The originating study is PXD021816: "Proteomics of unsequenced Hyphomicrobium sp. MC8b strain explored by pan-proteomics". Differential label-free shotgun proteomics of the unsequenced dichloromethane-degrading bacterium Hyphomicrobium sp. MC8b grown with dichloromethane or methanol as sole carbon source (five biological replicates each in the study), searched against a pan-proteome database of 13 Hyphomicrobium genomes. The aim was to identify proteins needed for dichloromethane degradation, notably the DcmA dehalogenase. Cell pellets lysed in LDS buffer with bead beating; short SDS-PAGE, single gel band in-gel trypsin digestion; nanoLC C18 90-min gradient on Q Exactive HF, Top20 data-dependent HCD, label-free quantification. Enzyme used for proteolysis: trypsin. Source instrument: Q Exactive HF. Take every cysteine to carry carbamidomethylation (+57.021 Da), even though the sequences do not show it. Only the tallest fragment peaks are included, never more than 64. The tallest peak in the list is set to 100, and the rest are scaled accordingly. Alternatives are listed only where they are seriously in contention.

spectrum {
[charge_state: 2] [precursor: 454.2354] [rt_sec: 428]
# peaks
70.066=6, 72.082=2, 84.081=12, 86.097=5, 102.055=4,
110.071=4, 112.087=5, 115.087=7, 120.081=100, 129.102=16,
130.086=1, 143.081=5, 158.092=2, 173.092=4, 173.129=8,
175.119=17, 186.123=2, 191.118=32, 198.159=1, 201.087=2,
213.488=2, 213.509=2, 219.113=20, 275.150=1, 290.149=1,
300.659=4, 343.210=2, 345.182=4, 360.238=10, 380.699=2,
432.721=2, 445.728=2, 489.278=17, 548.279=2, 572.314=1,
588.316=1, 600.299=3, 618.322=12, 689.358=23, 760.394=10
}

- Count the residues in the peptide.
  The peptide has 8 residues.

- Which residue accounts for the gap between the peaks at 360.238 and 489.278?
  Gap of 129.040 observed, consistent with residue mass 129.043 for glutamate (E).

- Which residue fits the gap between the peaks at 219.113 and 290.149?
  Gap 71.036: alanine (A), residue mass 71.037.

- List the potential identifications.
  FAAEEGKR
Probability correct: 99%
Also possible: -

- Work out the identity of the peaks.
  - Imm-F, 120.08
- a2, 191.12
- y6, 689.36
- b2, 219.11
- y1, 175.12
- y4, 489.28
- y5, 618.32
- Imm-K-NH3, 84.08
- y3, 360.24
- y7, 760.39
- internal-AA-CO, 115.09
- internal-AA, 143.08
- Imm-R-NH3, 112.09
- Imm-E, 102.06
- y6²⁺, 345.18
- internal-AE-CO, 173.09
- y5-H2O²⁺, 300.66
- y1-NH3, 158.09
- internal-AE, 201.09
- internal-GK, 186.12
- y7²⁺, 380.70
- y3-NH3, 343.21
- b3, 290.15